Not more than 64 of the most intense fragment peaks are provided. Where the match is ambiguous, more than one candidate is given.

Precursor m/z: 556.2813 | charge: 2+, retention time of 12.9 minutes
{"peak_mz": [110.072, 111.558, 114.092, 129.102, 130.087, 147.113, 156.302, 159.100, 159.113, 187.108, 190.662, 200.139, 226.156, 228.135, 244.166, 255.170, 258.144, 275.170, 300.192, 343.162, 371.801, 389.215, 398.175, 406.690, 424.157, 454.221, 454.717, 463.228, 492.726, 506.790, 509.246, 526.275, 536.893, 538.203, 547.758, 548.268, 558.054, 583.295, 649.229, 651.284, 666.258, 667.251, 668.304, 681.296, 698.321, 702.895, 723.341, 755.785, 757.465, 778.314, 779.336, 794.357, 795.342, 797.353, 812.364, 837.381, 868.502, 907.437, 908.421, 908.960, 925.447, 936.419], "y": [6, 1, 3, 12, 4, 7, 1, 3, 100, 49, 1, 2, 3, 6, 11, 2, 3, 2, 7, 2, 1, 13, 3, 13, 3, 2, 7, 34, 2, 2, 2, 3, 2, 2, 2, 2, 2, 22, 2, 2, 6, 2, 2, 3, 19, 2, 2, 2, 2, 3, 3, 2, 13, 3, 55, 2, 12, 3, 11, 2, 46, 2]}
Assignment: SVINN[+0.9840]GHNQK
How sure: 0.99
Also possible: none close
Monoisotopic mass: 1110.5418 Da; Mass error: +5.6 ppm; Share of listed intensity explained: 83%; Backbone bonds with an ion: 8 of 9; Source protein: Sister chromatid cohesion protein PDS5 homolog B (PDS5B, Q9NTI5); Position in protein: 163-172; Residues whose order the peaks leave open: S1-V2
Identified fragments: 159.113 (a2), 812.364 (y7), 187.108 (b2), 925.447 (y8), 463.228 (y8^2+), 583.295 (y5), 698.321 (y6), 795.342 (y7-17), 406.690 (y7^2+), 389.215 (y3), 129.102 (y1-18), 908.421 (y8-17), 454.717 (y8-17^2+), 147.113 (y1), 300.192 (b3), 110.072 (H immonium), 228.135 (int(IN)), 130.087 (y1-17), 424.157 (int(NN[+0.9840]GH)), 526.275 (y4), 398.175 (y7-17^2+), 681.296 (y6-17), 258.144 (y2-17), 343.162 (int(INN[+0.9840])), 509.246 (y4-17), 837.381 (b8), 723.341 (b7), 200.139 (int(IN-28)), 275.170 (y2)

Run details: The biological material was derived from Homo sapiens. Tandem mass spectra were obtained by HCD.